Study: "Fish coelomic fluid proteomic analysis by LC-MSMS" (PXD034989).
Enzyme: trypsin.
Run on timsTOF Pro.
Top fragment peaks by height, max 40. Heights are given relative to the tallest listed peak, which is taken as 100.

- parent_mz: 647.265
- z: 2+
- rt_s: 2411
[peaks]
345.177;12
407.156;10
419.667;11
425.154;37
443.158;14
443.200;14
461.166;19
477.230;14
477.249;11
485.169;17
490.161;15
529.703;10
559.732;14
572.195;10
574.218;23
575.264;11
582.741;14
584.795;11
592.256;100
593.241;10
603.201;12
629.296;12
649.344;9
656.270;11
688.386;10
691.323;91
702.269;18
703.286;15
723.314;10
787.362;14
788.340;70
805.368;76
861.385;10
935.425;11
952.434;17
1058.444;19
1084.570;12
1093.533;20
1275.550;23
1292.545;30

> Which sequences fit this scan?
(-17.03)-QDDFNVDDNTK (secure, 99%)

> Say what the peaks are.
{"y4": 477.230, "y5": 592.256, "y6": 691.323, "y7": 805.368, "y8": 952.434, "b5": 603.201, "b6": 702.269, "y3-NH3": 345.177, "y7-H2O": 787.362, "y7-NH3": 788.340, "y10-H2O 2+": 582.741}

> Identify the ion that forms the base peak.
The identity of the m/z 592.256 peak is y5: the last 5 residues (DDNTK), charge 1+.